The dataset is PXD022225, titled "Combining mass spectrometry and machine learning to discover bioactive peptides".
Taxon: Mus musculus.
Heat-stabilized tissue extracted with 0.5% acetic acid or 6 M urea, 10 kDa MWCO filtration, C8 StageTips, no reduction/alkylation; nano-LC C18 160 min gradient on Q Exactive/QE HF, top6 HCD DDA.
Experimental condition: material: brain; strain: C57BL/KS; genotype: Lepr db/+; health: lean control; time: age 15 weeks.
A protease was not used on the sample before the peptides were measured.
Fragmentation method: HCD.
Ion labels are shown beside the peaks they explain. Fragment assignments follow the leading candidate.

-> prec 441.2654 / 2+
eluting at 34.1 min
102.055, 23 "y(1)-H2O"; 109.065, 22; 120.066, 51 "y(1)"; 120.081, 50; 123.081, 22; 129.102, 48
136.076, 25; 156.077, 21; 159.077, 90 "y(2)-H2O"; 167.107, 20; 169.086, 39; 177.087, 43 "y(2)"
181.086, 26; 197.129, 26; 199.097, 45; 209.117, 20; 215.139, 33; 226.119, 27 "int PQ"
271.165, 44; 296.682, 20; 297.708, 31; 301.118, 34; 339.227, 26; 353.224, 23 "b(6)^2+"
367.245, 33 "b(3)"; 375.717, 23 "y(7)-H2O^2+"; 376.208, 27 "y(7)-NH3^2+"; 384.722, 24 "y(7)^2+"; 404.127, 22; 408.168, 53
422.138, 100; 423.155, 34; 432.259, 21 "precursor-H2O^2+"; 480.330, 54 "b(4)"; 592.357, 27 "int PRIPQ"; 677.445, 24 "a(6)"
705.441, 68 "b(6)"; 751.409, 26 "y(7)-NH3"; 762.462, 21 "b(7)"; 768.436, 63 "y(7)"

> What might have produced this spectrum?
LPRIPQGT
How sure: confident, 99%
Close rivals: none

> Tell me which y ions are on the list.
y1, y2 and y7.